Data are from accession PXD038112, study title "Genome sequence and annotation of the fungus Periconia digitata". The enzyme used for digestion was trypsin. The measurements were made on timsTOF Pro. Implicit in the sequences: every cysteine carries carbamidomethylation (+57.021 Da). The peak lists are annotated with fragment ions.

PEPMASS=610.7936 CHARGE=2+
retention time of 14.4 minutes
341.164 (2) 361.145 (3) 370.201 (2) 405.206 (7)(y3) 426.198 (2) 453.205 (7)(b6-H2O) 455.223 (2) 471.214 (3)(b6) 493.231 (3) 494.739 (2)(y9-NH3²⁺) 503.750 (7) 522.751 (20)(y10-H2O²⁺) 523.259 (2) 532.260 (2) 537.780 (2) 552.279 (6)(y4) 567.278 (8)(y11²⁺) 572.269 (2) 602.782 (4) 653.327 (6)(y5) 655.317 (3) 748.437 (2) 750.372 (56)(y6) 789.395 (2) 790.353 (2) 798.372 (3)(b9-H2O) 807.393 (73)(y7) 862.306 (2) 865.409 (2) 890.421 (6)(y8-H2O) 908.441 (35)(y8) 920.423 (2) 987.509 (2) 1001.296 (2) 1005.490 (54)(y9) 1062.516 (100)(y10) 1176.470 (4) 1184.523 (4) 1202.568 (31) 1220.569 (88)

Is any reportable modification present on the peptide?
None.

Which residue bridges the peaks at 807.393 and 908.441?
The spacing of 101.048 matches threonine (T), whose residue mass is 101.048.

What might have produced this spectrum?
SAGPTGPTFTER
Reliability: confident

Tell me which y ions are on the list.
y3, y4, y5, y6, y7, y8, y9, y10 and y11.

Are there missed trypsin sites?
No missed cleavages.

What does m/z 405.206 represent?
The peak at m/z 405.206 belongs to y3, i.e. the last 3 residues (TER), charge 1+.

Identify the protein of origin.
J domain-containing protein (PDIGIT_LOCUS6413, A0A9W4UCF9), residues 314 to 325.